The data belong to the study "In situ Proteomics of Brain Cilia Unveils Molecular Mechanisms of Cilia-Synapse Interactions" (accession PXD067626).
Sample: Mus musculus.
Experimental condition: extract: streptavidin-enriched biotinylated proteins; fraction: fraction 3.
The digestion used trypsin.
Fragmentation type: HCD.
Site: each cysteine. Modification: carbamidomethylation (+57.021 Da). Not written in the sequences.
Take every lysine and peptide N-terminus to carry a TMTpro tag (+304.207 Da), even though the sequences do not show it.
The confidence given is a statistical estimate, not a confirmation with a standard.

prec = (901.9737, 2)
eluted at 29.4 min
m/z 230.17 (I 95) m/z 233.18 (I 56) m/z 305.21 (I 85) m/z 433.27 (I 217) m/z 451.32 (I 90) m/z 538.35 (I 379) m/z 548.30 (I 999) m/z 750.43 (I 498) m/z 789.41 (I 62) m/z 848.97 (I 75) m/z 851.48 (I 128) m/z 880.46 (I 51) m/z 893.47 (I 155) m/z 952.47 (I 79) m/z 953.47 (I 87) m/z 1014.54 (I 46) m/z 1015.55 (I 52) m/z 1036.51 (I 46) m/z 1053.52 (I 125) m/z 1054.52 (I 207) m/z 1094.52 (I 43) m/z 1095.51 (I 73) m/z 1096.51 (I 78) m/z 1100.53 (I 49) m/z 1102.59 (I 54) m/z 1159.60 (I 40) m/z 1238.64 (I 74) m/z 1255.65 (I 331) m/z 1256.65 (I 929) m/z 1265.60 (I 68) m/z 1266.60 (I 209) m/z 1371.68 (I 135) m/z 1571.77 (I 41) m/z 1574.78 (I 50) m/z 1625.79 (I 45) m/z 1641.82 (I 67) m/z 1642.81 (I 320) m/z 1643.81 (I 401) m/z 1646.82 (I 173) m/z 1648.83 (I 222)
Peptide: QDPGSYTPDSK (prob. 0.99)
Monoisotopic mass: 1801.9343 Da
Share of listed intensity explained: 49%
Bonds covered: 7 of 10
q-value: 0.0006
Protein match: Membrane protein MLC1 (Mlc1, Q8VHK5)
Location: 29-39
Neutral mass: 1801.933 Da
Stretches of unproven order: P3-S5, P8-D9
Explained peaks:
* 305.21 = whole tag
* 433.27 = b1+
* 451.32 = y1+
* 538.35 = y2+
* 548.30 = b2+
* 750.43 = y4+
* 789.41 = b5+
* 851.48 = y5+
* 893.47 = prec-NH3++
* 952.47 = b6+
* 953.47 = b6+ isotope
* 1014.54 = y6+
* 1015.55 = y6+ isotope
* 1053.52 = b7+
* 1255.65 = y9+
* 1265.60 = b9+